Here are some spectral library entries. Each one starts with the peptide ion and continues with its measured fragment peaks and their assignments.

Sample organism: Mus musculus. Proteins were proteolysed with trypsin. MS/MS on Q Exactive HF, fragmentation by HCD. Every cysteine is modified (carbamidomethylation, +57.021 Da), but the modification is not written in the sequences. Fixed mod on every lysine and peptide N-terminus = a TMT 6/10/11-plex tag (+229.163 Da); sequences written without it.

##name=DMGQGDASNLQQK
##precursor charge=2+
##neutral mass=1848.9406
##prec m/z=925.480
m/z;интенсивность;отнесение
176.160;36;
186.153;31;
188.160;77;
230.170;999;intact tag
230.177;83;
248.181;178;
273.213;117;
301.424;144;
345.197;562;b1
376.275;294;y1
448.243;123;a2
476.238;180;b2
486.324;27;y2-18
487.308;53;y2-17
504.334;245;y2
533.259;148;b3
550.286;59;
614.384;32;y3-18
615.367;72;y3-17
632.393;153;y3
633.324;127;a4
661.318;149;b4
718.340;60;b5
724.775;29;
745.477;88;y4
761.381;33;
833.367;504;b6
859.520;73;y5
904.405;113;b7
946.550;81;y6
991.434;61;b8
1017.588;98;y7
1087.466;25;b9-18
1105.479;184;b9
1189.636;33;y9
1190.567;27;a10
1218.563;24;b10
1346.617;63;b11
1691.822;27;
1693.815;28;
Match confidence: very high

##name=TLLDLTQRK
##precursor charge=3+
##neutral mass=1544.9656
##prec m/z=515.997
m/z;интенсивность;отнесение
175.119;44;
175.157;22;
176.160;35;
186.153;43;
187.144;28;
188.160;44;
201.123;32;int LD-28
229.118;23;int LD
230.170;999;intact tag
230.176;44;
248.181;259;
287.192;31;
290.183;24;
301.423;153;
303.223;119;a1
331.217;134;b1
342.202;27;int LLD
359.249;25;y1-17
376.276;323;y1
416.308;73;a2
426.292;32;b2-18
437.787;238;y5^2+
444.302;253;b2
557.387;121;b3
594.861;81;
626.383;88;
643.409;130;y3-17
672.413;651;b4
694.929;44;
695.428;89;
716.440;37;
717.443;117;
725.400;38;
744.457;99;y4-17
785.497;34;b5
858.505;26;
972.571;66;y6-17
1031.594;24;
1229.719;42;
1237.735;26;
Match confidence: very high